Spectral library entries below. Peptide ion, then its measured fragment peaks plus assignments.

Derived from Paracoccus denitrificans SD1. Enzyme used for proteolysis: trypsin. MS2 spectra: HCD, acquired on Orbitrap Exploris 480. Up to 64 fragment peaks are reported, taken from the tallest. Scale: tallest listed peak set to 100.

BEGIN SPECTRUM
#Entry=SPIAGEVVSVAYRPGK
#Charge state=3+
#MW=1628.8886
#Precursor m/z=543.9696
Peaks
120.081 = 4
129.066 = 6 internal-AG
129.102 = 4 y1-H2O
147.113 = 4 y1
157.097 = 37 a2
157.133 = 4 internal-IA-CO
159.113 = 22
169.097 = 4
183.149 = 14 internal-PI-CO
185.092 = 32 b2
185.128 = 5 internal-IA
187.071 = 7 internal-GE
187.108 = 11 y2-NH3
199.181 = 5
211.144 = 6 internal-PI
229.118 = 5 internal-EV
258.108 = 19 internal-AGE
268.165 = 4
280.165 = 8 b3-H2O
282.180 = 4 internal-PIA
286.140 = 14 internal-GEV
298.176 = 16 b3
301.187 = 14 y3
329.181 = 7
346.198 = 10 y6++
357.177 = 18 internal-AGEV
369.213 = 12 b4
391.208 = 6 internal-AYR
395.731 = 8 y7++
411.722 = 4
439.248 = 8 y8++
456.246 = 5
457.289 = 9 y4
468.243 = 8 internal-PIAGE
488.782 = 5 y9++
492.255 = 4
514.963 = 5 y15+++
525.261 = 4
537.268 = 5 b6-H2O
555.277 = 29 b6
563.293 = 8
567.313 = 9 internal-PIAGEV
577.311 = 4
620.351 = 45 y5
626.350 = 7 a7
631.348 = 6 y12++
636.330 = 6 b7-H2O
654.345 = 32 b7
666.867 = 12 y13++
673.389 = 4
691.388 = 98 y6
723.408 = 7 y14++
735.404 = 5 b8-H2O
749.398 = 6
753.411 = 10 b8
790.457 = 35 y7
822.433 = 11 b9-H2O
840.443 = 4 b9
859.490 = 9
860.480 = 5
877.488 = 100 y8
901.510 = 6
976.559 = 31 y9
1075.619 = 7 y10
END SPECTRUM
Probability correct: 0.98

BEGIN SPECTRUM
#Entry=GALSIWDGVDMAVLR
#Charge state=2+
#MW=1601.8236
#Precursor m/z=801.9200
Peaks
120.081 = 10
129.065 = 10 b2
129.102 = 2
129.175 = 2
130.065 = 2
136.075 = 5
141.102 = 2
147.113 = 2
157.133 = 4 internal-AL-CO
159.092 = 10 W immonium
169.134 = 2
173.128 = 10 internal-LS-CO
175.119 = 15 y1
183.112 = 5 internal-LS-H2O
185.128 = 2 internal-AL
197.128 = 7
201.123 = 11 internal-LS
212.102 = 2
216.098 = 2
233.166 = 2
236.381 = 2
240.134 = 7
242.150 = 16 b3
254.151 = 2
258.144 = 2
272.174 = 2
283.175 = 3
284.160 = 2
288.203 = 7 y2
296.198 = 3
301.186 = 2 a4
302.113 = 2 internal-WD
310.212 = 5
311.171 = 66 b4-H2O
329.182 = 26 b4
379.233 = 1
387.271 = 5 y3
396.262 = 9
397.248 = 3
414.271 = 8 a5
424.255 = 15 b5-H2O
442.262 = 2 b5
446.243 = 2
458.306 = 4 y4
497.248 = 4
572.775 = 5 y10-NH3++
581.300 = 2
589.349 = 20 y5
610.330 = 2 b6-H2O
628.347 = 2 b6
672.361 = 2
704.373 = 15 y6
860.466 = 45 y8
958.473 = 1 y9-NH3
975.492 = 49 y9
1026.489 = 1
1075.536 = 2
1143.554 = 2 y10-H2O
1161.572 = 100 y10
1246.660 = 2
1274.654 = 16 y11
1343.705 = 2
1361.691 = 13 y12
1444.398 = 2
END SPECTRUM
Probability correct: 0.99

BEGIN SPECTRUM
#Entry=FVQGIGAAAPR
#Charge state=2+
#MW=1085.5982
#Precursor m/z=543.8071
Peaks
79.157 = 3
84.045 = 17 Q-NH3 immonium
84.081 = 13
86.097 = 92 L/I immonium
97.359 = 3
97.366 = 13
101.071 = 55 Q immonium
102.055 = 4
110.072 = 20
112.087 = 3 R-NH3 immonium
120.081 = 89 F immonium
129.102 = 30
130.086 = 4
136.075 = 4
143.118 = 11 internal-GI-CO
147.113 = 9
157.134 = 9
158.093 = 4 y1-NH3
171.113 = 16 internal-GI
173.129 = 4
175.119 = 19 y1
185.129 = 12
186.087 = 14 internal-QG
187.071 = 4
200.140 = 3 internal-VQ-CO
204.134 = 5
211.144 = 4
215.139 = 4
219.149 = 100 a2
228.134 = 10 internal-VQ
242.149 = 13 internal-IGA
243.133 = 4
247.143 = 25 b2
254.150 = 4
255.145 = 13 y2-NH3
271.175 = 4
272.171 = 18 y2
282.144 = 8
285.157 = 4 internal-VQG
299.170 = 10 internal-QGI
313.151 = 9
314.172 = 7
339.165 = 5
343.208 = 12 y3
375.202 = 8 b3
410.203 = 8
411.732 = 45
414.246 = 22 y4
432.226 = 13 b4
438.718 = 3
481.240 = 3
485.282 = 9 y5
655.388 = 18 y7
712.410 = 78 y8
716.393 = 4
731.375 = 3
733.372 = 3
822.465 = 4
823.438 = 22 y9-NH3
840.468 = 61 y9
902.451 = 12
972.472 = 4
973.482 = 8
974.504 = 8
END SPECTRUM
Probability correct: 0.99

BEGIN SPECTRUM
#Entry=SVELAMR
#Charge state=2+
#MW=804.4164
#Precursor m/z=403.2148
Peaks
56.050 = 2
60.045 = 4 a1
68.814 = 2
70.030 = 2
70.066 = 4
72.081 = 20 V immonium
74.061 = 2
84.045 = 2 E-H2O immonium
84.081 = 4
86.097 = 15 L/I immonium
87.056 = 3
88.040 = 4
102.055 = 4 E immonium
104.053 = 3 M immonium
110.072 = 2
112.087 = 1 R-NH3 immonium
114.092 = 3
120.081 = 3
129.102 = 6
130.065 = 2
130.086 = 1
136.076 = 23
147.113 = 2
157.133 = 3 internal-LA-CO
158.092 = 2 y1-NH3
159.091 = 2
159.113 = 100 a2
175.119 = 14 y1
183.076 = 1
183.113 = 3
185.128 = 1 internal-LA
187.108 = 27 b2
193.097 = 5
197.128 = 3
201.123 = 2 internal-VE-CO
203.085 = 1 internal-AM
211.107 = 2 internal-VE-H2O
215.139 = 2 internal-EL-CO
225.123 = 2 internal-EL-H2O
229.118 = 1 internal-VE
243.134 = 1 internal-EL
288.203 = 1
289.132 = 3 y2-NH3
296.160 = 1 internal-ELA-H2O
306.159 = 5 y2
314.171 = 1 internal-ELA
316.150 = 4 b3
360.168 = 2 y3-NH3
377.196 = 12 y3
487.297 = 1
490.280 = 18 y4
564.312 = 1
601.311 = 5 y5-H2O
619.323 = 48 y5
END SPECTRUM
Probability correct: 0.99

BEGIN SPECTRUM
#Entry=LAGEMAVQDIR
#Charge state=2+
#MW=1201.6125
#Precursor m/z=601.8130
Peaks
84.045 = 19 E-H2O immonium
84.081 = 5
86.097 = 100 L/I immonium
86.102 = 4
97.365 = 4
101.072 = 16 Q immonium
102.055 = 26 E immonium
104.053 = 9 M immonium
110.071 = 21
120.081 = 5
129.102 = 5
136.076 = 22
143.118 = 5 internal-AV-CO
157.134 = 44 a2
170.092 = 5
171.076 = 4
171.113 = 4 internal-AV
171.149 = 21
175.119 = 33 y1
185.128 = 31 b2
187.071 = 14 internal-GE
188.103 = 11
198.087 = 15
199.144 = 9
200.103 = 4
201.123 = 9 internal-DI-CO
216.098 = 12
229.118 = 10 internal-DI
242.149 = 15 b3
252.133 = 10
258.109 = 10 internal-AGE
270.144 = 4
272.170 = 10
280.127 = 8
288.202 = 44 y2
297.156 = 10
298.139 = 9
315.166 = 5
318.112 = 4 internal-GEM
343.196 = 4 a4
345.227 = 4
359.239 = 5
365.685 = 26
371.191 = 10 b4
427.181 = 5
459.267 = 13
531.288 = 15 y4
572.353 = 18
584.321 = 10
592.308 = 42
630.356 = 21 y5
687.374 = 25
701.393 = 41 y6
757.430 = 4
758.417 = 51
832.434 = 38 y7
856.422 = 4
872.464 = 7
887.459 = 34
961.477 = 9 y8
986.528 = 18
1018.499 = 50 y9
1073.559 = 5
1089.535 = 18 y10
END SPECTRUM
Probability correct: 0.99

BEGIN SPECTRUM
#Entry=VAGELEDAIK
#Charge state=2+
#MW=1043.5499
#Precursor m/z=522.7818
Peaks
73.085 = 3
86.097 = 7 L/I immonium
97.155 = 1
97.162 = 4
97.361 = 3
97.368 = 1
102.055 = 3 E immonium
105.055 = 3
129.066 = 6 internal-AG
129.102 = 3 y1-H2O
130.086 = 3 y1-NH3
143.118 = 100 a2
147.113 = 13 y1
159.076 = 4 internal-GE-CO
171.113 = 64 b2
171.124 = 1
187.072 = 9 internal-GE
200.102 = 1
228.134 = 10 b3
243.133 = 3 internal-EL
258.108 = 7 internal-AGE
260.197 = 6 y2
300.156 = 5 internal-GEL
316.114 = 3 internal-EDA
329.181 = 1 a4
331.234 = 12 y3
357.177 = 5 b4
358.160 = 3 internal-LED
371.192 = 3 internal-AGEL
401.201 = 1
429.196 = 8 internal-GELE
446.260 = 10 y4
486.221 = 1
502.178 = 1
526.216 = 3
542.284 = 1
570.242 = 1
575.301 = 12 y5
587.264 = 1
597.250 = 3
615.262 = 12
668.286 = 2
686.296 = 6
688.386 = 28 y6
701.348 = 1
710.331 = 1
728.346 = 5
799.403 = 5
817.428 = 6 y7
856.439 = 1 y8-H2O
874.450 = 79 y8
874.600 = 2
945.487 = 49 y9
END SPECTRUM
Probability correct: 0.99